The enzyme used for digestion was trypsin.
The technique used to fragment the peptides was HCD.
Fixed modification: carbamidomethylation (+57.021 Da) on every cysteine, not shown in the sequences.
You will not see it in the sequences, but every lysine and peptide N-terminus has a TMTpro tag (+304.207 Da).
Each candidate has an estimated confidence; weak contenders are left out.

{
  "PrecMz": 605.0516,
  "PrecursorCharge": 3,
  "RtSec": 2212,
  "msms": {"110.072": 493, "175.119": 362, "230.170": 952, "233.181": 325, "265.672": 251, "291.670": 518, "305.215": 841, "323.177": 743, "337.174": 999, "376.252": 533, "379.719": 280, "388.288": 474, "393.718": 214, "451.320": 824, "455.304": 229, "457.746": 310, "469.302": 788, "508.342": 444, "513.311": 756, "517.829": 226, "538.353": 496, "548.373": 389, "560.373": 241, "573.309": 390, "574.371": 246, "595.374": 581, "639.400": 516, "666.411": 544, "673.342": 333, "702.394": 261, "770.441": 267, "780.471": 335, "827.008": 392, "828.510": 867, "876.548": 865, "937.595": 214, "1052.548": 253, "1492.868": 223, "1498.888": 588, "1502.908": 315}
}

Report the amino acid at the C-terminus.
K = lysine.

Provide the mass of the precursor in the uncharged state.
(m/z − 1.00728) × 3 = 1812.133 Da.

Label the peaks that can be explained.
451.320 y1 +K, 508.342 y2 +G, 595.374 y3 +S, 666.411 y4 +A, 876.548 y6 +PL, 937.595 b3 +KAE, 469.302 b3^2+, 517.829 b4^2+ +P, 574.371 b5^2+ +L, 305.215 intact tag

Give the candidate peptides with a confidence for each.
1. KAEPLASGK - very high

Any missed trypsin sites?
Total missed: 1 (after K1).